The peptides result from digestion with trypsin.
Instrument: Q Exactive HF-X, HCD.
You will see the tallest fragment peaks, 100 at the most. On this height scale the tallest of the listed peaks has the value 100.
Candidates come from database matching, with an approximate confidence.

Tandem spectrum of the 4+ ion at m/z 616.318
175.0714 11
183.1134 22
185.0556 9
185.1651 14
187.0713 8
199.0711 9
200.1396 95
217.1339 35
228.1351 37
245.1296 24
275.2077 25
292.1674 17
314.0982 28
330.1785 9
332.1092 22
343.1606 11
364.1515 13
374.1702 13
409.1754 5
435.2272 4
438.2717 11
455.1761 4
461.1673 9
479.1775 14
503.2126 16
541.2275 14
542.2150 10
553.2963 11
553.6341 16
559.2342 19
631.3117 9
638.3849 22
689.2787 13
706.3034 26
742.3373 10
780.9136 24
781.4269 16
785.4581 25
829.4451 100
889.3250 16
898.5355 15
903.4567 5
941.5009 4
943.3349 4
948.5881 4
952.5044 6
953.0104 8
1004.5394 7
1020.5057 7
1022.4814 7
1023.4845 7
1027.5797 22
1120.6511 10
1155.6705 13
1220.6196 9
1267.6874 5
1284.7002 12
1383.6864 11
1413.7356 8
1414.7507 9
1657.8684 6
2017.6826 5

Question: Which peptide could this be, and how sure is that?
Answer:
#1 NLDSEFVPFEEKEIFSLYKK (prob. 99%)

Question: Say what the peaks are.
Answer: 200.1396 a2; 217.1339 internal PF-CO; 228.1351 b2; 245.1296 internal PF; 275.2077 y2; 292.1674 internal YK; 314.0982 internal DSE-H2O; 332.1092 internal DSE; 343.1606 b3; 364.1515 internal SEF; 374.1702 internal PFE; 438.2717 y3; 479.1775 internal DSEF; 503.2126 internal PFEE; 541.2275 b5-H2O; 542.2150 b5-NH3; 553.2963 y13^3+; 553.6341 y13^3+ isotope; 559.2342 b5; 638.3849 y5; 689.2787 b6-NH3; 706.3034 b6; 780.9136 y12^2+; 785.4581 y6; 829.4451 y13^2+; 898.5355 y7; 952.5044 y15^2+; 953.0104 y15^2+ isotope; 1027.5797 y8; 1155.6705 y9; 1267.6874 y10-NH3; 1284.7002 y10; 1413.7356 y11; 1414.7507 y11 isotope; 1657.8684 y13

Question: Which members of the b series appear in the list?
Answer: b2, b3, b5 and b6.

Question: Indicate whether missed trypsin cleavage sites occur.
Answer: n = 2; after K12 and K19.

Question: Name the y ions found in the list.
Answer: y2, y3, y5, y6, y7, y8, y9, y10, y11, y12, y13 and y15.

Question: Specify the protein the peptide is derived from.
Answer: PRE-binding protein (PF3D7_1011800, Q8IJS7), residues 662 to 681.